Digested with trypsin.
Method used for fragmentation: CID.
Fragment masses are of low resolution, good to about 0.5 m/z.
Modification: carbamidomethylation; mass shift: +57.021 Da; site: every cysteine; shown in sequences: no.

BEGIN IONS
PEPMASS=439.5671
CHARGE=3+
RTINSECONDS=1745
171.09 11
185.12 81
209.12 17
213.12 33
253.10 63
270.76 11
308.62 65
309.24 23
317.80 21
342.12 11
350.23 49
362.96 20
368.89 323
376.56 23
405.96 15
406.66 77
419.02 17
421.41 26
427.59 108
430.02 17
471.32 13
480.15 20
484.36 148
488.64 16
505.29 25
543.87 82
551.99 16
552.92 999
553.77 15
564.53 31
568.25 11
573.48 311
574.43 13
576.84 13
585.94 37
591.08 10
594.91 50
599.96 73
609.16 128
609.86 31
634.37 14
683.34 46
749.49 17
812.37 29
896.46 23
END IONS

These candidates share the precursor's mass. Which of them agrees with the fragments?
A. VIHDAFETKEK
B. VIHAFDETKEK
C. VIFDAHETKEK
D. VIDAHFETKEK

B - VIHAFDETKEK. Number of matched b and y ions: 14 for A, 18 for B, 13 for C and 12 for D.

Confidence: 99%
Peaks accounted for:
* 185.12 = a2+
* 213.12 = b2+
* 253.10 = y4++
* 308.62 = y5-H2O++
* 317.80 = y5++
* 350.23 = b3+
* 368.89 = y9+++
* 484.36 = y8++
* 505.29 = y4+
* 543.87 = y9-H2O++
* 552.92 = y9++
* 585.94 = b10++
* 609.16 = y10++
* 634.37 = y5+
* 683.34 = b6+
* 812.37 = b7+
* 896.46 = y7+